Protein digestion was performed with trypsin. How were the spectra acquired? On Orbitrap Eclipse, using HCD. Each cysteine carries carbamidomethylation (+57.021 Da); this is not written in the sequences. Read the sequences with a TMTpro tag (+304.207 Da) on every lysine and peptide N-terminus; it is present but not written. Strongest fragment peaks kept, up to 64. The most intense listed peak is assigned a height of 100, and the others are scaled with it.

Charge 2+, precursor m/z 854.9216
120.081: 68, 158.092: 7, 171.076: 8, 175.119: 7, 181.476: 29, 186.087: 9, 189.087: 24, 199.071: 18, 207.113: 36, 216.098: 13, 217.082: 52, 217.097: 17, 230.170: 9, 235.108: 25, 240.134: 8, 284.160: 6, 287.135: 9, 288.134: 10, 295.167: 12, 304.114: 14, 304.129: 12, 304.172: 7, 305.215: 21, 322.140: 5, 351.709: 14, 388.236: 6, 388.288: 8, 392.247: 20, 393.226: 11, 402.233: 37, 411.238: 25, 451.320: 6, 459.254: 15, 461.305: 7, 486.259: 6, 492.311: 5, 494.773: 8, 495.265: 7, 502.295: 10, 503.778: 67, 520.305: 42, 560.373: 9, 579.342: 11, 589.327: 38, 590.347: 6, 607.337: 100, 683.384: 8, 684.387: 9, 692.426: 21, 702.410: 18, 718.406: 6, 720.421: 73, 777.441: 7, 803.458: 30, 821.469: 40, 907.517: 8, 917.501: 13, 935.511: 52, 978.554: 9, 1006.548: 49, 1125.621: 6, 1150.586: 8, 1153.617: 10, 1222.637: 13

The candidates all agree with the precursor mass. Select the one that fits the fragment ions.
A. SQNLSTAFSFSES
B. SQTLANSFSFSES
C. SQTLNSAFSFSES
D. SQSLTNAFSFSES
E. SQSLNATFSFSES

Select D (SQSLTNAFSFSES).

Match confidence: 99%
What each peak is: 120.081 (F immonium), 158.092 (internal NA-CO), 186.087 (internal NA), 207.113 (internal FS-CO), 216.098 (internal QS), 217.082 (y2-H2O), 217.097 (internal FS-H2O), 235.108 (internal FS), 287.135 (internal TNA), 304.114 (y3-H2O), 304.129 (internal SFS-H2O), 305.215 (intact tag), 322.140 (internal SFS), 392.247 (b1), 492.311 (a2), 502.295 (b2-H2O), 520.305 (b2), 579.342 (a3), 589.327 (b3-H2O), 607.337 (b3), 692.426 (a4), 702.410 (b4-H2O), 720.421 (b4), 803.458 (b5-H2O), 821.469 (b5), 907.517 (a6), 917.501 (b6-H2O), 935.511 (b6), 978.554 (a7), 1006.548 (b7), 1125.621 (a8), 1153.617 (b8), 1222.637 (b9-H2O)